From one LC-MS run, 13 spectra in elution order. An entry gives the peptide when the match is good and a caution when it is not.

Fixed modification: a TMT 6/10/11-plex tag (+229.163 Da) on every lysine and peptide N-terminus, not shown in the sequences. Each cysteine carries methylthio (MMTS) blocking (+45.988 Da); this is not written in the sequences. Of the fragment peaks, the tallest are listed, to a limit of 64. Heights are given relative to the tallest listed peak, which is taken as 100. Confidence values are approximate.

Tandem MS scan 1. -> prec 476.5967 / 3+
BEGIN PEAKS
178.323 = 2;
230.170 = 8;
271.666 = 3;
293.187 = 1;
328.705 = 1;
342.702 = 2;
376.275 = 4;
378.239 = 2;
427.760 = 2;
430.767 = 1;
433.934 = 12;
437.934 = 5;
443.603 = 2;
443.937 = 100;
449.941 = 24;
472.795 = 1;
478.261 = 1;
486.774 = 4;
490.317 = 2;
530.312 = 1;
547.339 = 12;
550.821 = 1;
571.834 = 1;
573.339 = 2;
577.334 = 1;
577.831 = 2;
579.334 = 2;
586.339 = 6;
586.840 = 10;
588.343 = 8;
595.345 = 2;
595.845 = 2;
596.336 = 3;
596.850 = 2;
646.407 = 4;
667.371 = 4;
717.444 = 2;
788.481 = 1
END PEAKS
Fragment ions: y1 +K 376.275, y2 +N 490.317, y3 +G 547.339, y4 +V 646.407, y5 +A 717.444, y6 +A 788.481, y7++ +R 472.795, y3-NH3 530.312, b3-H3PO4++ 271.666, b5-H3PO4++ 342.702, precursor-H3PO4+++ 443.937, tag ion 230.170
Proposed sequence: S[+79.9663]SRAAVGNK - 0.60; alternatively SS[+79.9663]RAAVGNK - 0.40
Source protein: Sarcoplasmic/endoplasmic reticulum calcium ATPase 1 (Atp2a1, Q8R429); Precursor neutral mass: 1426.768 Da

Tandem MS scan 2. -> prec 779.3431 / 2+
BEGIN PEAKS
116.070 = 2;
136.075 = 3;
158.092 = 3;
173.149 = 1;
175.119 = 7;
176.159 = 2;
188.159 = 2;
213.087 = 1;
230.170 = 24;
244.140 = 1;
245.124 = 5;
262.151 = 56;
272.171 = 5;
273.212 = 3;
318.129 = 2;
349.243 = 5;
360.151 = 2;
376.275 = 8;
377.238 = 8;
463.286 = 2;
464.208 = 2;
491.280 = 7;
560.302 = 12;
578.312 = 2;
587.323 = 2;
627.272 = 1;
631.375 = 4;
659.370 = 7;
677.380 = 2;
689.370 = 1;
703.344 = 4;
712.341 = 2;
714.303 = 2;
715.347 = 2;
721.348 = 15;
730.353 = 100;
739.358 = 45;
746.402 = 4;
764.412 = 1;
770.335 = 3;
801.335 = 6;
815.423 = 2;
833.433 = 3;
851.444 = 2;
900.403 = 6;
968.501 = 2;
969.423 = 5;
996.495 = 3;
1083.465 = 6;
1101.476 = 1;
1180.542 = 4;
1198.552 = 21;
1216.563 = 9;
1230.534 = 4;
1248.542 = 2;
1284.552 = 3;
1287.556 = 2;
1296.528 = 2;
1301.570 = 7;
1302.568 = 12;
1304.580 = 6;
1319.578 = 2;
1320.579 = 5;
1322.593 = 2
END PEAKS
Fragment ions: y1 +R 175.119, y2 +S 262.151, y4 +SD 464.208, y5 +Y 627.272, y6 +S 714.303, y7 +S 801.335, y8 +V 900.403, b1 +F 377.238, b2 +N 491.280, b9 1296.528, y1-NH3 158.092, y2-H2O 244.140, y2-NH3 245.124, y3-NH3 360.151, y9-H3PO4 969.423, y10-H3PO4 1083.465, b3-H3PO4 560.302, b4-H3PO4 659.370, b5-H3PO4 746.402, b6-H3PO4 833.433, b7-H3PO4 996.495, b9-H3PO4 1198.552, a1 349.243, a2 463.286, precursor-H3PO4++ 730.353, precursor-H2O++ 770.335, immonium Y 136.075, tag ion 230.170
Proposed sequence: FNS[+79.9663]VSSYSDSR - 0.95
Chemical formula: C60[13C]4H98N16[15N]O26P; Calculated monoisotopic mass: 1556.6711 Da; Mass error: +0.3 ppm; Source protein: Nitric oxide synthase 1 (Nos1, Q9Z0J4); Precursor neutral mass: 1556.672 Da; Order not fixed by the main ion series: S8-D9

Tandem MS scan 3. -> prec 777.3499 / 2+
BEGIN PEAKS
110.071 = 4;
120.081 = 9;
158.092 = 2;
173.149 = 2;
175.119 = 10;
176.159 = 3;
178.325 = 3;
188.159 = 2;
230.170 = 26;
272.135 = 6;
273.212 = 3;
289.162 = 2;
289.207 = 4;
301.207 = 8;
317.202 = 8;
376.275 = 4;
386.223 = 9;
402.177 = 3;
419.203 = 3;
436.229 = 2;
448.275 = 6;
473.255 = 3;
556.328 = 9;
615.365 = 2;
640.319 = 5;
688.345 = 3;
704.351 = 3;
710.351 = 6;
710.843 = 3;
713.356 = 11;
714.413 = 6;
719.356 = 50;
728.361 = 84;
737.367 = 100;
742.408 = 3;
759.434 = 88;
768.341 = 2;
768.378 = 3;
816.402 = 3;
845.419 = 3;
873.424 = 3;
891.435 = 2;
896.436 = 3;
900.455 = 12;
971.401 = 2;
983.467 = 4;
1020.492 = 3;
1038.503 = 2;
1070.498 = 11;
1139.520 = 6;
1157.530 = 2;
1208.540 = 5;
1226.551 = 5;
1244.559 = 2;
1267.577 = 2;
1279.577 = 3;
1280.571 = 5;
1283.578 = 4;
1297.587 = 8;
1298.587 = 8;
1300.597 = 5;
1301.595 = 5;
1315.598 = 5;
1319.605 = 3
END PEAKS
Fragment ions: y1 +R 175.119, y2 +N 289.162, y3 +F 436.229, y5 +GF 640.319, y6 +Q 768.378, y7 +Q 896.436, y8 +S 983.467, y9 +S 1070.498, b1 +S 317.202, b7 971.401, y1-NH3 158.092, y2-NH3 272.135, y3-NH3 419.203, y10-H3PO4 1139.520, b2-H3PO4 386.223, b3-H3PO4 473.255, b5-H3PO4 688.345, b6-H3PO4 816.402, b7-H3PO4 873.424, b8-H3PO4 1020.492, a1 289.207, precursor-H3PO4++ 728.361, precursor-H2O++ 768.341, immonium F 120.081, tag ion 230.170
Proposed sequence: SS[+79.9663]SSQQGFFNR - 0.80; alternatively S[+79.9663]SSSQQGFFNR - 0.15
Source protein: Protein FAM241B (Fam241b, Q9D882); Precursor neutral mass: 1552.685 Da

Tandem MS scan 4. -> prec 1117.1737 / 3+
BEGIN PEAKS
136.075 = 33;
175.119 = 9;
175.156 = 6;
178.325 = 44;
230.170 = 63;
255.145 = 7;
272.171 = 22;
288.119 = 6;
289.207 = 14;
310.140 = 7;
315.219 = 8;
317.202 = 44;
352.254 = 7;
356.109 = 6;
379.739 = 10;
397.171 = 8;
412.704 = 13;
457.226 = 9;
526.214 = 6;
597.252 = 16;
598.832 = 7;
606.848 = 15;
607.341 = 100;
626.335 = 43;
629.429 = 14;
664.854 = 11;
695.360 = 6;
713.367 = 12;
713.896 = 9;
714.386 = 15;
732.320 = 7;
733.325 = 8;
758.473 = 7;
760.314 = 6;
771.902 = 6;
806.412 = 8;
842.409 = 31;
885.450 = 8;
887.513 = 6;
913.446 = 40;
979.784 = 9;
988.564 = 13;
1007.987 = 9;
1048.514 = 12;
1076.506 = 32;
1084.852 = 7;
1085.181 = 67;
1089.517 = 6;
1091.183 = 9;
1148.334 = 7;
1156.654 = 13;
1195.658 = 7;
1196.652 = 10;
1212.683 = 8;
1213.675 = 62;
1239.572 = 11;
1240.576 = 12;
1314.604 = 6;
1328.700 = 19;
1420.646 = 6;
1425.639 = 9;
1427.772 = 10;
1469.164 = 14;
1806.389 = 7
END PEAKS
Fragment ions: y1 +R 175.119, y2 +P 272.171, y3 +K 629.429, y3++ 315.219, y4 +E 758.473, y4++ 379.739, y9 1212.683, y9++ 606.848, y11++ +VD 713.896, b1 +S 317.202, b4 +PPD 626.335, b5 +S 713.367, b6 +E 842.409, b7 +A 913.446, b8 +Y 1076.506, b9 +Y 1239.572, b11 +GE 1425.639, y2-NH3 255.145, y9-NH3 1195.658, b5-H2O 695.360, a1 289.207, a7 885.450, a8 1048.514, internal-SEA 288.119, internal-PPD 310.140, internal-PPDS 397.171, internal-PPDSE 526.214, internal-PPDSEA 597.252, immonium Y 136.075, tag ion 230.170, b9 13C 1240.576
Proposed sequence: SPPDSEAYYGETDS[+79.9663]DVDGPATQEKPR - 0.70; alternatively SPPDSEAYYGET[+79.9663]DSDVDGPATQEKPR - 0.25
Source protein: Synaptopodin 2-like protein (Synpo2l, Q8BWB1); Precursor neutral mass: 3348.499 Da

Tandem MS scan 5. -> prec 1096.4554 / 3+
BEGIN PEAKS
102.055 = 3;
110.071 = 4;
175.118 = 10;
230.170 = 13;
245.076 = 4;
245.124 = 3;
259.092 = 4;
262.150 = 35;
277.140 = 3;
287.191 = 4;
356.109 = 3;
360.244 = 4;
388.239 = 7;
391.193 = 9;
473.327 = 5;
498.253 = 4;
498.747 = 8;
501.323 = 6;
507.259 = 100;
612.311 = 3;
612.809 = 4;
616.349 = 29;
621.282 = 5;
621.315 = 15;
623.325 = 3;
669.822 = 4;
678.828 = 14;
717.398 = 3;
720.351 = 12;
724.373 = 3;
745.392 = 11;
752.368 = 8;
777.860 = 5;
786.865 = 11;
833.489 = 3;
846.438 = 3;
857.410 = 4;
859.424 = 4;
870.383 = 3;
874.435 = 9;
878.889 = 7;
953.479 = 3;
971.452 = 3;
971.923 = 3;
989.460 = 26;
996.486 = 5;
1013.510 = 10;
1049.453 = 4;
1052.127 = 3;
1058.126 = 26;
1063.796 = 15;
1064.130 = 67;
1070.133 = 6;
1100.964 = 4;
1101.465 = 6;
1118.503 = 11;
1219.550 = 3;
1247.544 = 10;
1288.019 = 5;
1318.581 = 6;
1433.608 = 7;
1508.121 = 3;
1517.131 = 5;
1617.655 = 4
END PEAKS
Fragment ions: y1 +R 175.118, y2 +S 262.150, y3 +E 391.193, y5 +TE 621.282, y6 +V 720.351, y8 +HR 1013.510, y8++ 507.259, y10++ +ID 621.315, y11++ +D 678.828, y13++ +TD 786.865, b1 +G 287.191, b2 +T 388.239, b3 +L 501.323, b4 +D 616.349, b5 +E 745.392, b6 +E 874.435, b7 +D 989.460, b8 +E 1118.503, b9 +E 1247.544, b10 +A 1318.581, b11 +D 1433.608, y2-NH3 245.124, y7-NH3 859.424, y8-NH3 996.486, y8-H2O++ 498.253, y8-NH3++ 498.747, y10-H2O++ 612.311, y11-H2O++ 669.822, y13-H2O++ 777.860, y15-H3PO4++ 878.889, y17-H3PO4++ 971.923, y19-H3PO4++ 1100.964, b7-H2O 971.452, b13-H3PO4 1617.655, b25-H3PO4++ 1508.121, a2 360.244, a3 473.327, a5 717.398, a6 846.438, a9 1219.550, precursor-H3PO4+++ 1063.796, internal-DE 245.076, internal-EE 259.092, immonium E 102.055, immonium H 110.071, tag ion 230.170, y10-H2O++ 13C 612.809, y19-H3PO4++ 13C 1101.465
Proposed sequence: GTLDEEDEEADS[+79.9663]DTDDIDHRVTEESR - 0.75; alternatively GTLDEEDEEADSDT[+79.9663]DDIDHRVTEESR - 0.20
Source protein: GPN-loop GTPase 1 (Gpn1, Q8VCE2); Precursor neutral mass: 3286.344 Da

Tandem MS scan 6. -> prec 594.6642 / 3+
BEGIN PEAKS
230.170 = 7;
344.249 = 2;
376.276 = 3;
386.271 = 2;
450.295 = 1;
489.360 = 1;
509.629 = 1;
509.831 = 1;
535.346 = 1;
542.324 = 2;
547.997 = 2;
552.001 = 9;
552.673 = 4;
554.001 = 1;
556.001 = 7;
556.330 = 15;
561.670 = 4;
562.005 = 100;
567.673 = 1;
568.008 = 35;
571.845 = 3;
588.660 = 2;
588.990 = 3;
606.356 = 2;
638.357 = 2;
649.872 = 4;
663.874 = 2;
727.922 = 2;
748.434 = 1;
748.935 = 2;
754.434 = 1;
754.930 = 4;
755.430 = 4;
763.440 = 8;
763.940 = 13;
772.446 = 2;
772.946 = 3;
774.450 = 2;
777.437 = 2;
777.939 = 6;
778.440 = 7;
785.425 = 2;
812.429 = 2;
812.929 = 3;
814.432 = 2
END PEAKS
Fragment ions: y1 +K 376.276, y2 +L 489.360, y3 +C 638.357, y4 +F 785.425, y5++ +K 571.845, b1 +R 386.271, y6-H3PO4++ 606.356, y7-H3PO4++ 649.872, b3-H3PO4 542.324, b4-H3PO4++ 450.295, precursor-H3PO4+++ 562.005, precursor-H2O+++ 588.660, precursor-NH3+++ 588.990, tag ion 230.170
Proposed sequence: RSS[+79.9663]KFCLK - 0.80; alternatively RS[+79.9663]SKFCLK - 0.15
Source protein: Beta-2 adrenergic receptor (Adrb2, P18762); Precursor neutral mass: 1780.971 Da

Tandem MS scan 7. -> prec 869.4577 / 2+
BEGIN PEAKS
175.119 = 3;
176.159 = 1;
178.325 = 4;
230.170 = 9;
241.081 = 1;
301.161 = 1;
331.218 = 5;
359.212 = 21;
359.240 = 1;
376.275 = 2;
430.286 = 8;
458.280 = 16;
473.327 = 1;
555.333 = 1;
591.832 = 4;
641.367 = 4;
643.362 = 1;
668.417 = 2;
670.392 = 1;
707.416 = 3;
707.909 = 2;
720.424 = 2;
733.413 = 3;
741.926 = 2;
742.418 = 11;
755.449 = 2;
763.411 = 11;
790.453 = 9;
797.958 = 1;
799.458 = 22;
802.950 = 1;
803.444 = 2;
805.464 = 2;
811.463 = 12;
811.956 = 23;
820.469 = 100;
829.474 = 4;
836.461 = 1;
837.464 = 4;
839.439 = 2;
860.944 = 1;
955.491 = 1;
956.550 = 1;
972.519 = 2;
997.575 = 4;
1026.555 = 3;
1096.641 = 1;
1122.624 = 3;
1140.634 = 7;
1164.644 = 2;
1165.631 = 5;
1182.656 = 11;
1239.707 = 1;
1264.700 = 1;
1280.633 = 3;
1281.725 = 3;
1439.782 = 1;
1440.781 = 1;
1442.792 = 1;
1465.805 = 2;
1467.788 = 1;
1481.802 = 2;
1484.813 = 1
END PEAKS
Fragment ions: y1 +R 175.119, y11 1280.633, b1 +E 359.212, b2 +V 458.280, b3 +P 555.333, b4 +I 668.417, b5 +S 755.449, b7 +LE 997.575, b8 +V 1096.641, b10++ +SR 670.392, y3-H3PO4 301.161, y6-H3PO4 643.362, y9-H3PO4 972.519, y11-H3PO4 1182.656, y11-H3PO4++ 591.832, y12-H3PO4 1281.725, y12-H3PO4++ 641.367, b12-H3PO4++ 733.413, a1 331.218, a2 430.286, precursor-H3PO4++ 820.469, precursor-NH3++ 860.944, tag ion 230.170
Proposed sequence: EVPISLEVSRGS[+79.9663]R - 0.95
Chemical formula: C68[13C]4H126N20[15N]O26P; Calculated monoisotopic mass: 1736.9025 Da; Mass error: -1.0 ppm; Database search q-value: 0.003; Source protein: Synemin (Synm, Q70IV5); Precursor neutral mass: 1736.901 Da; Order not fixed by the main ion series: L6-E7, S9-R10, G11-S12

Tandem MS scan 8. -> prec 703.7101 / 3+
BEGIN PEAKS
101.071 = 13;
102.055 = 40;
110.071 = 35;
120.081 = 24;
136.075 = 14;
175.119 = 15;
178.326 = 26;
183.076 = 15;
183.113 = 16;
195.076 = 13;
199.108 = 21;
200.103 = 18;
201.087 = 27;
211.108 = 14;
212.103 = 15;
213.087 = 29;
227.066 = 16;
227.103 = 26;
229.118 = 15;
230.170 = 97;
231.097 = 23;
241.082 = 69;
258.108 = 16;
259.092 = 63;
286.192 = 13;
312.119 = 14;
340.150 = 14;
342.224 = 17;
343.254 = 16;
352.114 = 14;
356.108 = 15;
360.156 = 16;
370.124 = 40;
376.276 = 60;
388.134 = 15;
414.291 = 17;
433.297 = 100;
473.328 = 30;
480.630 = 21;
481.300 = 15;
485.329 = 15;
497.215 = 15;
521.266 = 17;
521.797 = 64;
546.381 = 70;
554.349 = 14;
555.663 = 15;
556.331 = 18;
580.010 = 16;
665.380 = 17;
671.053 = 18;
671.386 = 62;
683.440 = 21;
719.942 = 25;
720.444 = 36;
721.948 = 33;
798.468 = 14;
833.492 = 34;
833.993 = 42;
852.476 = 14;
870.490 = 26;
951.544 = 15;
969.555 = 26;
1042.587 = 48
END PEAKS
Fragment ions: y1 +K 376.276, y2 +G 433.297, y3 +L 546.381, y4 +H 683.440, y4++ 342.224, y5 +D 798.468, y7 +PF 1042.587, y7++ 521.797, b1 +L 343.254, b2 +A 414.291, b3 +A 485.329, b4-H3PO4 554.349, b7-H3PO4 870.490, b8-H3PO4 969.555, precursor-H3PO4+++ 671.053, internal-PFD 360.156, internal-PFDH 497.215, immonium Q 101.071, immonium H 110.071, immonium F 120.081, tag ion 230.170
Proposed sequence: LAAS[+79.9663]QTSVPFDHLGK - 0.85; alternatively LAASQT[+79.9663]SVPFDHLGK - 0.10
Chemical formula: C86[13C]8H152N21[15N]2O29P; Calculated monoisotopic mass: 2108.1073 Da; Mass error: +0.6 ppm; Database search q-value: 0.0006; Precursor neutral mass: 2108.108 Da; Order not fixed by the main ion series: S4-V8, P9-F10

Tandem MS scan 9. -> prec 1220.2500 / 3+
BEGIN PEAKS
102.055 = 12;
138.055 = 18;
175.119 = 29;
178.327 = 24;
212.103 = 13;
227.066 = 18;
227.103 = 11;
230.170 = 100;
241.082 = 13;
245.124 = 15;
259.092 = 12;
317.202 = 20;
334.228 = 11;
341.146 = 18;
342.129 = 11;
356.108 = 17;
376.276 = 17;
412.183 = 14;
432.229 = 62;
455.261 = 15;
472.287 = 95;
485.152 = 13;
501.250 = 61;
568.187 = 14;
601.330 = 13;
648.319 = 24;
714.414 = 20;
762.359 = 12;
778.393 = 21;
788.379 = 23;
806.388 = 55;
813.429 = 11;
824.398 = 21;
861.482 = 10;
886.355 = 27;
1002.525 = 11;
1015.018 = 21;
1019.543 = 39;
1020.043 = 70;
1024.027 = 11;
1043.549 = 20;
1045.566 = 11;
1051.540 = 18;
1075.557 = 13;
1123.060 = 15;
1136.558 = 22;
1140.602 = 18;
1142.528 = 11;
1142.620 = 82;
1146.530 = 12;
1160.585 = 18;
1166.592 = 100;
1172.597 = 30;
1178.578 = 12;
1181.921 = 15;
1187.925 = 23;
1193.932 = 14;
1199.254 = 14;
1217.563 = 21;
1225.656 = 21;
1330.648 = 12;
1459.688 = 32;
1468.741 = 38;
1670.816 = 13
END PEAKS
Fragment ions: y1 +R 175.119, y4 +PLS 472.287, y5 +E 601.330, y6 +I 714.414, y7 +F 861.482, y9 +PS 1045.566, y10 +P 1142.620, y16++ 1051.540, y18++ +IE 1172.597, b1 +S 317.202, b2 +D 432.229, y2-NH3 245.124, y4-NH3 455.261, y11-CH4SO 1225.656, y13-CH4SO 1468.741, y16-CH4SO++ 1019.543, y18-CH4SO++ 1140.602, b3-H3PO4 501.250, b4-H3PO4 648.319, b6-H3PO4 806.388, b6-H2O 886.355, b9-H3PO4 1146.530, b10-H3PO4 1217.563, b11-H3PO4 1330.648, b12-H3PO4 1459.688, b15-H3PO4++ 1015.018, b17-H3PO4++ 1136.558, internal-PN 212.103, internal-EP 227.103, internal-PNE 341.146, internal-PNEA 412.183, internal-PKDNE 813.429, immonium E 102.055, tag ion 230.170, y16-CH4SO++ 13C 1020.043
Proposed sequence: SDS[+79.9663]FGTPNEAIEPKDNEM[+15.9949]PPSFIEPLSR - 0.90; alternatively SDSFGT[+79.9663]PNEAIEPKDNEM[+15.9949]PPSFIEPLSR - 0.10
Chemical formula: C151[13C]8H247N36[15N]2O56PS; Calculated monoisotopic mass: 3657.7316 Da; Mass error: -0.9 ppm; Precursor neutral mass: 3657.728 Da; Order not fixed by the main ion series: S3-A10, I11-E12, P13-M18, P20-S21, P25-S27

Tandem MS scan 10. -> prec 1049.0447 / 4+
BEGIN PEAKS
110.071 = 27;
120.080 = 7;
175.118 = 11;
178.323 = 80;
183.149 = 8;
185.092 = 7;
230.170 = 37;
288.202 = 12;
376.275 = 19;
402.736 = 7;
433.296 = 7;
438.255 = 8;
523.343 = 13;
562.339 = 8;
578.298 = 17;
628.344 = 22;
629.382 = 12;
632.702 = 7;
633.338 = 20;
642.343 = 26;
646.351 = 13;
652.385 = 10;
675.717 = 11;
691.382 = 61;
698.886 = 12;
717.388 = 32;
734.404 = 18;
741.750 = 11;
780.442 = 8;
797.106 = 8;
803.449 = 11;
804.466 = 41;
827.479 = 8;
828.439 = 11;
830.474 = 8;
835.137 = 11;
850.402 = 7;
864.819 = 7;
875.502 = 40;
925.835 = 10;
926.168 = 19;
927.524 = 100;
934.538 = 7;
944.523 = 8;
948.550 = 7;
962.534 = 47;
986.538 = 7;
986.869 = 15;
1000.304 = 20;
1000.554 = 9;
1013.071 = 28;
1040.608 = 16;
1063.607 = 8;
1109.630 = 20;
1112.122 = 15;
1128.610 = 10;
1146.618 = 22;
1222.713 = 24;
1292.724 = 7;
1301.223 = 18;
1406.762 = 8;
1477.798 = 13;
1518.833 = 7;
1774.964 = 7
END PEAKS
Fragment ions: y1 +R 175.118, y2 +L 288.202, y5 +TQE 646.351, y6 +A 717.388, y7 +I 830.474, y8 +P 927.524, y9 +L 1040.608, b4 578.298, b5 +L 691.382, b6 +L 804.466, b7 +A 875.502, b8 +S 962.534, b10 +PS 1146.618, b11++ +H 642.343, b12++ +I 698.886, b13++ +A 734.404, b15++ +AK 948.550, b15+++ 632.702, b16++ +E 1013.071, b16+++ 675.717, b18++ +PT 1112.122, b18+++ 741.750, y5-H2O 628.344, y10-H3PO4 1109.630, y11-H3PO4 1222.713, y24-H3PO4++ 1406.762, b8-H2O 944.523, b10-H2O 1128.610, b11-H2O++ 633.338, a8 934.538, internal-SP 185.092, internal-AAKE 629.382, immonium H 110.071, tag ion 230.170
Proposed sequence: SSSSLLASPSHIAAKEPTPSIAS[+79.9663]DIS[+79.9663]LPIATQELR - 0.50; alternatively SSSSLLASPSHIAAKEPTPS[+79.9663]IASDIS[+79.9663]LPIATQELR - 0.35; alternatively SSSSLLASPSHIAAKEPT[+79.9663]PSIASDIS[+79.9663]LPIATQELR - 0.10
Source protein: Extended synaptotagmin-2 (Esyt2, Q3TZZ7); Precursor neutral mass: 4192.150 Da

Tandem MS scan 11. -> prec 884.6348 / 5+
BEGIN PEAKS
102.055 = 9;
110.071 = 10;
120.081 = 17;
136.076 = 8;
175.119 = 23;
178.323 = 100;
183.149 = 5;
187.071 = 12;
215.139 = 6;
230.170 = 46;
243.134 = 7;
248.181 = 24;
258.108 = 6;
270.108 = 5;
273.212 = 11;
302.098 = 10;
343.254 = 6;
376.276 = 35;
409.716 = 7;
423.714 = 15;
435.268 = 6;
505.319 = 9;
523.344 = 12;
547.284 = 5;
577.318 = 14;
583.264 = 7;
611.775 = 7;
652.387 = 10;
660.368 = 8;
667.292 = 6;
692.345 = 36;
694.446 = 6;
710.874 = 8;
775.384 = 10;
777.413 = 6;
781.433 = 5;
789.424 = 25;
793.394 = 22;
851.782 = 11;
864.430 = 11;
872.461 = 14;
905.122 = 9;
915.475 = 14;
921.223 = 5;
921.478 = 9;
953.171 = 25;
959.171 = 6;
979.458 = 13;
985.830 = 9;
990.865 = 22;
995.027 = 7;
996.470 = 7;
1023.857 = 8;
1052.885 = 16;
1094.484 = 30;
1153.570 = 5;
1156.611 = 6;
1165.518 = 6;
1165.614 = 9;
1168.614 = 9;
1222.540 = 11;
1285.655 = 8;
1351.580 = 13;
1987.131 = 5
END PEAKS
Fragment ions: y1 +R 175.119, y5 547.284, y6 +L 660.368, y25+++ 905.122, y27+++ +IE 985.830, b3 +AFE 577.318, b4 +D 692.345, b5 +T 793.394, b6 +A 864.430, b7 +D 979.458, b8 +D 1094.484, b9 +A 1165.518, b10 +G 1222.540, b11 +E 1351.580, b16++ 996.470, y11-H3PO4 1168.614, y15-H3PO4++ 789.424, y20-H3PO4++ 995.027, y23-H3PO4++ 1165.614, b5-H2O 775.384, a1 273.212, internal-AGE 258.108, internal-ADD 302.098, immonium E 102.055, immonium F 120.081, tag ion 230.170
Proposed sequence: AFEDTADDAGELIEERPPFPAATAPLAQPERGS[+79.9663]LGSLDR - 0.90
Chemical formula: C186[13C]4H298N50[15N]O68P; Calculated monoisotopic mass: 4418.1270 Da; Mass error: +2.4 ppm; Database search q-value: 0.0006; Source protein: Splicing regulator ARVCF (Arvcf, P98203); Precursor neutral mass: 4418.138 Da; Order not fixed by the main ion series: A1-E3, I13-E14, E15-R16, P17-S33, G35-D38

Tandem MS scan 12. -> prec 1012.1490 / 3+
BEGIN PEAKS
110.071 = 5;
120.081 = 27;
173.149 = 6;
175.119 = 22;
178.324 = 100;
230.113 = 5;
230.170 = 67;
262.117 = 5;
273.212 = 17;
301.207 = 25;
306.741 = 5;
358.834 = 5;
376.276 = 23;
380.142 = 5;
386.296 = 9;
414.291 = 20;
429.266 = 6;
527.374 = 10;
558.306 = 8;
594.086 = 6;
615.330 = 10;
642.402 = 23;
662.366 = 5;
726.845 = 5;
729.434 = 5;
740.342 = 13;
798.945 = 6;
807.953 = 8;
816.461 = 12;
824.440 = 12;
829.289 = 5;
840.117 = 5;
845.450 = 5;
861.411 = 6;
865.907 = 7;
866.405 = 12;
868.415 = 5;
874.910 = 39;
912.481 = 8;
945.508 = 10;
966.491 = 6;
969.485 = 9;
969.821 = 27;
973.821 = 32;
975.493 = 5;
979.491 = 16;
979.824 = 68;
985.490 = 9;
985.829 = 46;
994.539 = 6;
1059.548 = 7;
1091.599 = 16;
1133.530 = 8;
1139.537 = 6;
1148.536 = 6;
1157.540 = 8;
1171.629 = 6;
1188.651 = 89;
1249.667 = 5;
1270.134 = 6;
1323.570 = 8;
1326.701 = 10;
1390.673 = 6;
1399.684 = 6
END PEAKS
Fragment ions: y1 +R 175.119, y7 824.440, y9 +GL 994.539, y10 +P 1091.599, y11 +P 1188.651, b1 +A 301.207, b2 +L 414.291, b3 +L 527.374, b4 +D 642.402, b5 +S 729.434, b6 +S 816.461, b7 +E 945.508, b8 +N 1059.548, b10 +CD 1323.570, b11++ +R 740.342, y11-NH3 1171.629, b14-H3PO4++ 874.910, a1 273.212, a2 386.296, precursor-H3PO4+++ 979.491, immonium F 120.081, tag ion 230.170
Proposed sequence: ALLDSSENCDRLSS[+79.9663]PPGLFGAFNIR - 0.95
Chemical formula: C125[13C]4H206N34[15N]O43PS2; Calculated monoisotopic mass: 3033.4292 Da; Mass error: -1.3 ppm; Source protein: Regulation of nuclear pre-mRNA domain-containing protein 2 (Rprd2, Q6NXI6); Precursor neutral mass: 3033.425 Da; Order not fixed by the main ion series: C9-D10, L12-S14, G17-L18, F19-I24

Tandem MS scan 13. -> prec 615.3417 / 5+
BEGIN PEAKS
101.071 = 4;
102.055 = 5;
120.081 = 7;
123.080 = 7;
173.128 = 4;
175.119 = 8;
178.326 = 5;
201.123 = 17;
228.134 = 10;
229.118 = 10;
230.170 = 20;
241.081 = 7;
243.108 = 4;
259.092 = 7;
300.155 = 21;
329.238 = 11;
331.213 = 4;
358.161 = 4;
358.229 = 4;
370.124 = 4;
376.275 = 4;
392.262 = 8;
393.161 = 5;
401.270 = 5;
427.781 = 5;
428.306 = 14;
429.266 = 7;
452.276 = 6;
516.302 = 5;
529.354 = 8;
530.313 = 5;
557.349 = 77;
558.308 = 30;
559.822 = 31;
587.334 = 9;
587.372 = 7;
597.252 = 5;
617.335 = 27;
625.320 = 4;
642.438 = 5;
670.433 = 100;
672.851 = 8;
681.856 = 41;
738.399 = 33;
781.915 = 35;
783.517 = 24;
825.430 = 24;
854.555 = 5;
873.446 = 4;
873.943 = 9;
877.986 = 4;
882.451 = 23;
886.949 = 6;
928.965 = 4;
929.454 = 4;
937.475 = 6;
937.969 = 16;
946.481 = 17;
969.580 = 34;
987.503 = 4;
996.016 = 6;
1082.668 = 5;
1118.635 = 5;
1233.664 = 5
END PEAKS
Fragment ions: y1 +R 175.119, y3++ +KE 331.213, y5++ +IE 452.276, y6++ +Q 516.302, y7 +S 1118.635, y7++ 559.822, y8 +D 1233.664, y8++ 617.335, y9++ +E 681.856, y10++ +L 738.399, y11++ +S 781.915, y12++ +S 825.430, y13++ +N 882.451, y14++ +Q 946.481, y15++ +V 996.016, b1 +V 329.238, b2 +V 428.306, b3 +E 557.349, b4 +L 670.433, b5 +L 783.517, b6 +A 854.555, b7 +D 969.580, b8 +I 1082.668, y9-H2O++ 672.851, y13-H2O++ 873.446, y13-NH3++ 873.943, y14-H2O++ 937.475, y14-NH3++ 937.969, y15-NH3++ 987.503, a3 529.354, a4 642.438, internal-SL-CO 173.128, internal-SL 201.123, internal-VQ 228.134, internal-VE 229.118, internal-QN 243.108, internal-LAD 300.155, internal-LED 358.161, immonium Q 101.071, immonium E 102.055, tag ion 230.170
Proposed sequence: VVELLADIVQNSSLEDSQIEKER - 0.99
Chemical formula: C127[13C]8H228N32[15N]2O46; Calculated monoisotopic mass: 3071.6756 Da; Mass error: -1.1 ppm; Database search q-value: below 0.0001; Source protein: Cytochrome b-c1 complex subunit 1, mitochondrial (Uqcrc1, Q9CZ13); Precursor neutral mass: 3071.672 Da; Order not fixed by the main ion series: I19-E20, K21-E22

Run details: Sample from Mus musculus. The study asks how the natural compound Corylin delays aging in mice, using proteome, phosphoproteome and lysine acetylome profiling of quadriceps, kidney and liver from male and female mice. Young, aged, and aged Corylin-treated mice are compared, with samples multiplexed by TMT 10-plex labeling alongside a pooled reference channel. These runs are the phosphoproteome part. Tissue proteins extracted, trypsin digested, TMT 10-plex labeled and pooled; acetyl-lysine immunoaffinity enrichment, then TiO2 phosphopeptide enrichment of flow-through; 2D nanoLC-MS/MS on Dionex UltiMate 3000 with Orbitrap Fusion Lumos, MS2 quantification. Digestion was done with trypsin. Acquisition instrument: Orbitrap Fusion Lumos.